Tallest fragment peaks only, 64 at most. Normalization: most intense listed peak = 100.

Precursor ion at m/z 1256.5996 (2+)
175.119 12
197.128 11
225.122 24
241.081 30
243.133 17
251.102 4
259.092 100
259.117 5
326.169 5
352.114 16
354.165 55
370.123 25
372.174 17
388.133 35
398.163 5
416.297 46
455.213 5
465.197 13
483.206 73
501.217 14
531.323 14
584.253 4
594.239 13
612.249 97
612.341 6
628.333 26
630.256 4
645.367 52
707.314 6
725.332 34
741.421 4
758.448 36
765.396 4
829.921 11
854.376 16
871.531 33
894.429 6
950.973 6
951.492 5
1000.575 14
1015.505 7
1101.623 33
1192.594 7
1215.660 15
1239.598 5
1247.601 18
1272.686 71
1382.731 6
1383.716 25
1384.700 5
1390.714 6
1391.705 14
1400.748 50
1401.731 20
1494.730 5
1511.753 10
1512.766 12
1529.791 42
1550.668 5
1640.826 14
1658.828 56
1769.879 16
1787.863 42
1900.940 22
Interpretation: (-17.03)-QLEEELEEEQGNTELINDRLK
Certainty: very high
Mods: cyclisation to pyroglutamate on the N-terminus | Mass error: -5.2 ppm | Share of listed intensity explained: 91% | Cleavages seen: 17 of 20 | Protein: Myosin-9 (MYH9, P35579) | Residues: 1733-1753 | Order not shown by the fragments: Q1-L2, R19-K21
Peak labels: y3+ at 416.297; y4+ at 531.323; y5+ at 645.367; y6+ at 758.448; y7+ at 871.531; y8+ at 1000.575; y9+ at 1101.623; y10+ at 1215.660; y11+ at 1272.686; y12+ at 1400.748; y13+ at 1529.791; y13++ at 765.396; y14+ at 1658.828; y14++ at 829.921; y15+ at 1787.863; y15++ at 894.429; y16+ at 1900.940; y16++ at 950.973; y17++ at 1015.505; b2+ at 225.122; b3+ at 354.165; b4+ at 483.206; b5+ at 612.249; b6+ at 725.332; b7+ at 854.376; y5-NH3+ at 628.333; y6-NH3+ at 741.421; y12-H2O+ at 1382.731; y12-NH3+ at 1383.716; y13-NH3+ at 1512.766; y14-H2O+ at 1640.826; y15-H2O+ at 1769.879; b4-H2O+ at 465.197; b5-H2O+ at 594.239; b6-H2O+ at 707.314; a2+ at 197.128; a3+ at 326.169; a4+ at 455.213; a5+ at 584.253; precursor-H2O++ at 1247.601; int EE-H2O at 241.081; int LE at 243.133; int EE at 259.092; int EEE-H2O at 370.123; int LEE at 372.174; int EEE at 388.133; int LEEE at 501.217

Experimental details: Sampled organism(s): Homo sapiens. The method of fragmentation was HCD.